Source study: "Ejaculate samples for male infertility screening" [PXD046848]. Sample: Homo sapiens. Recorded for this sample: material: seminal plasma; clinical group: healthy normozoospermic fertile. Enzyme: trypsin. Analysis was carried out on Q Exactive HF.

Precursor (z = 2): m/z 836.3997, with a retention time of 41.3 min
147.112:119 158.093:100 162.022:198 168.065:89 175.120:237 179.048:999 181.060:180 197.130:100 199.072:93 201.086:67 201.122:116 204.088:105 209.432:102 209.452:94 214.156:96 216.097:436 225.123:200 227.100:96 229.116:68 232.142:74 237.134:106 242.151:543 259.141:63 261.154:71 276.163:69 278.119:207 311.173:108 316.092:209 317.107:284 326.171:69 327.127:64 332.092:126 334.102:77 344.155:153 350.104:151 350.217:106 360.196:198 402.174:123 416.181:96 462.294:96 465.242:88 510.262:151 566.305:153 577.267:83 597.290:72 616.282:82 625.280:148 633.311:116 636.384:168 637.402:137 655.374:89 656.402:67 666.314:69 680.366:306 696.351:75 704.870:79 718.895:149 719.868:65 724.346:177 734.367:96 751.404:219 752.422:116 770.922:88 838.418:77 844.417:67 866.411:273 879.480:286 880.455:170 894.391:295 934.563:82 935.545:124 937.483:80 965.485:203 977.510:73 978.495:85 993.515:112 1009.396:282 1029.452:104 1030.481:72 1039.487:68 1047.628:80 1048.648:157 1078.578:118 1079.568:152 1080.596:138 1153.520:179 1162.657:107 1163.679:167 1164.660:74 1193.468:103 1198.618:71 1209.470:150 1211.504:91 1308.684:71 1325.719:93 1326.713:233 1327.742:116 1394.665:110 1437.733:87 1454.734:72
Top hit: LQC[Carbamidomethyl]VDLHVISNDVC[Carbamidomethyl]
Confidence: 0.99
Modified residues: carbamidomethylation on C3 and carbamidomethylation on C14
Error: +5.5 ppm
Intensity explained: 27%
Cleavages seen: 8 of 13
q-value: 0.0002
Protein's organism: Homo sapiens
Measured neutral mass: 1670.785 Da
Order not fixed by the main ion series: L1-Q2, V4-D5, L6-H7, S10-D12
Explained peaks: 179.048 y1; 278.119 y2; 242.151 b2; 402.174 b3; 616.282 b5; 866.411 b7; 965.485 b8; 1078.578 b9; 1394.665 b12; 1039.487 y9-NH3; 1153.520 y10-H2O; 577.267 y10-H2O²⁺; 225.123 b2-NH3; 214.156 a2; 838.418 a7; 317.107 int. SND; 350.217 int. LHV; 465.242 int. VDLH